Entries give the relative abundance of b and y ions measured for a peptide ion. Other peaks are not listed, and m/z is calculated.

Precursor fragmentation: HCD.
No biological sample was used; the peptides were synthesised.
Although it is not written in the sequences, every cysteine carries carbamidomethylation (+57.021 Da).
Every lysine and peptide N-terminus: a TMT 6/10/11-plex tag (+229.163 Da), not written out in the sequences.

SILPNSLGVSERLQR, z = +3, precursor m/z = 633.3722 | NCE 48
[175.119, 45] = y1
[286.685, 6] = y4²⁺
[303.178, 7] = y2
[317.202, 74] = b1
[351.206, 1] = y5²⁺
[394.722, 1] = y6²⁺
[416.262, 15] = y3
[430.286, 100] = b2
[444.257, 2] = y7²⁺
[472.767, 1] = y8²⁺
[543.370, 100] = b3
[572.363, 2] = y4
[572.825, 1] = y10²⁺
[678.373, 5] = y12²⁺
[701.405, 1] = y5
[734.915, 1] = y13²⁺
[754.466, 8] = b5
[788.437, 7] = y6
[841.498, 4] = b6
[944.527, 1] = y8

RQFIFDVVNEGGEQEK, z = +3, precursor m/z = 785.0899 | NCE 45
[193.639, 2] = b1²⁺
[257.669, 5] = b2²⁺
[331.203, 9] = b3²⁺
[376.276, 27] = y1
[386.271, 8] = b1
[387.745, 7] = b4²⁺
[461.279, 7] = b5²⁺
[505.318, 14] = y2
[514.330, 2] = b2
[518.792, 100] = b6²⁺
[568.327, 6] = b7²⁺
[617.861, 2] = b8²⁺
[633.377, 10] = y3
[661.398, 5] = b3
[674.882, 2] = b9²⁺
[762.419, 2] = y4
[774.482, 5] = b4
[819.441, 3] = y5
[876.462, 7] = y6
[921.551, 3] = b5
[1005.505, 2] = y7
[1036.578, 38] = b6
[1119.548, 2] = y8
[1135.646, 3] = b7

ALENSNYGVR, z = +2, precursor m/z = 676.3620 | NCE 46
[175.119, 100] = y1
[274.187, 6] = y2
[301.207, 84] = b1
[331.209, 14] = y3
[414.291, 53] = b2
[494.272, 16] = y4
[543.334, 62] = b3
[608.315, 8] = y5
[657.377, 48] = b4
[695.347, 11] = y6
[744.409, 28] = b5
[809.390, 21] = y7
[858.452, 34] = b6
[938.433, 9] = y8
[1021.515, 5] = b7
[1051.517, 9] = y9
[1078.537, 4] = b8

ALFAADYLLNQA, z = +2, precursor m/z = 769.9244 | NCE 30
[218.114, 17] = y2
[301.207, 4] = b1
[332.156, 18] = y3
[414.291, 8] = b2
[445.241, 4] = y4
[561.360, 13] = b3
[632.397, 18] = b4
[703.434, 14] = b5
[818.461, 100] = b6
[981.524, 79] = b7
[1094.608, 60] = b8
[1207.692, 19] = b9
[1321.735, 7] = b10

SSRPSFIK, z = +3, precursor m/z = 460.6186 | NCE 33
[245.184, 3] = y2²⁺
[280.671, 57] = b3²⁺
[317.202, 8] = b1
[329.198, 2] = b4²⁺
[372.714, 4] = b5²⁺
[376.276, 100] = y1
[404.234, 11] = b2
[410.760, 11] = y5²⁺
[446.248, 9] = b6²⁺
[489.360, 64] = y2
[502.790, 10] = b7²⁺
[532.327, 5] = y7²⁺
[560.335, 7] = b3
[636.428, 25] = y3
[723.460, 14] = y4
[820.513, 28] = y5

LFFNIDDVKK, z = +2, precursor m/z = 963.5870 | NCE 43
[343.254, 100] = b1
[376.276, 38] = y1
[490.323, 54] = b2
[588.374, 1] = y6²⁺
[637.391, 20] = b3
[733.534, 21] = y2
[751.434, 26] = b4
[832.602, 19] = y3
[864.518, 5] = b5
[947.629, 12] = y4
[979.545, 9] = b6
[1062.656, 5] = y5
[1094.572, 15] = b7
[1175.740, 3] = y6
[1193.640, 2] = b8
[1289.783, 2] = y7
[1436.851, 1] = y8
[1583.920, 1] = y9

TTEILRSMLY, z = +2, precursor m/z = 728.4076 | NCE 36
[295.165, 18] = y2
[331.218, 31] = b1
[432.266, 16] = b2
[472.292, 40] = b6²⁺
[515.808, 16] = b7²⁺
[561.308, 62] = b3
[581.329, 43] = b8²⁺
[637.871, 40] = b9²⁺
[669.339, 14] = y5
[674.392, 100] = b4
[782.423, 15] = y6
[787.476, 55] = b5
[895.507, 47] = y7
[1024.550, 27] = y8
[1125.597, 65] = y9
[1161.650, 10] = b8

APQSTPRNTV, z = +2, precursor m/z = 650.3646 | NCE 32
[301.207, 100] = b1
[484.280, 14] = b7²⁺
[500.265, 14] = y9²⁺
[526.319, 5] = b3
[541.301, 5] = b8²⁺
[586.331, 5] = y5
[591.825, 9] = b9²⁺
[613.351, 5] = b4
[714.398, 23] = b5
[774.410, 9] = y7
[999.522, 82] = y9

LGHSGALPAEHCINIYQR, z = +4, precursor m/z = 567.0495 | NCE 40
[175.119, 85] = y1
[269.171, 53] = b3²⁺
[303.178, 12] = y2
[312.687, 23] = b4²⁺
[341.198, 77] = b5²⁺
[343.254, 36] = b1
[376.716, 98] = b6²⁺
[400.276, 100] = b2
[433.258, 29] = b7²⁺
[466.241, 26] = y3
[481.785, 9] = b8²⁺
[517.303, 11] = b9²⁺
[537.335, 27] = b3
[552.274, 17] = y8²⁺
[579.325, 23] = y4
[581.825, 8] = b10²⁺
[624.367, 6] = b4
[650.354, 9] = b11²⁺
[652.314, 6] = y10²⁺
[681.388, 18] = b5
[693.368, 63] = y5
[700.841, 15] = y11²⁺
[752.425, 32] = b6
[806.452, 49] = y6
[865.509, 27] = b7
[966.483, 74] = y7
[1103.542, 20] = y8
[1303.621, 8] = y10
[1400.674, 12] = y11